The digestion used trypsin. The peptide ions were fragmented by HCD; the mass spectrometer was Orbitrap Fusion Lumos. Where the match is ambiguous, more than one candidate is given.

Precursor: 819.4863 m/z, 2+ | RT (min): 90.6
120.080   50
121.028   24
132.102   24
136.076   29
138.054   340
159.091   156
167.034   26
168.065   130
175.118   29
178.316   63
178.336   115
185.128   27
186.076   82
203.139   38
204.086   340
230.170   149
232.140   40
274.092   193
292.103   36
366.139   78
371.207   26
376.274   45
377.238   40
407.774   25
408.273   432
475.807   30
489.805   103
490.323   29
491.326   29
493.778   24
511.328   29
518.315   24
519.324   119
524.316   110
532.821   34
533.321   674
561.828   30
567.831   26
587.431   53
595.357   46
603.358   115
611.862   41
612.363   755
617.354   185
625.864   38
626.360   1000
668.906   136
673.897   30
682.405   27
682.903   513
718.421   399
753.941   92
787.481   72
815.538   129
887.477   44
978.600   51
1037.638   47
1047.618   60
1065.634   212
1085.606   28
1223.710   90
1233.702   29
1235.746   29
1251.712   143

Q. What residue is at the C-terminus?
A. L/I (leucine or isoleucine).

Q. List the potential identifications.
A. [TMT6plex]-K[TMT6plex]IDYSWIAAL
Confidence in the match: firm, 99%

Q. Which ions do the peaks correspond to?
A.
132.102	y1
136.076	immonium Y
159.091	immonium W
185.128	y2-H2O
203.139	y2
230.170	intact tag
371.207	internal WIA
524.316	b5-H2O++
533.321	b5++
587.431	b1
617.354	b6-H2O++
626.360	b6++
673.897	b7-H2O++
682.903	b7++
718.421	b8++
753.941	b9++
815.538	b3
978.600	b4
1037.638	a5
1047.618	b5-H2O
1065.634	b5
1223.710	a6
1233.702	b6-H2O
1251.712	b6

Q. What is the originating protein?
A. WD repeat-containing protein 75 (WDR75, Q8IWA0), residues 821 to 830.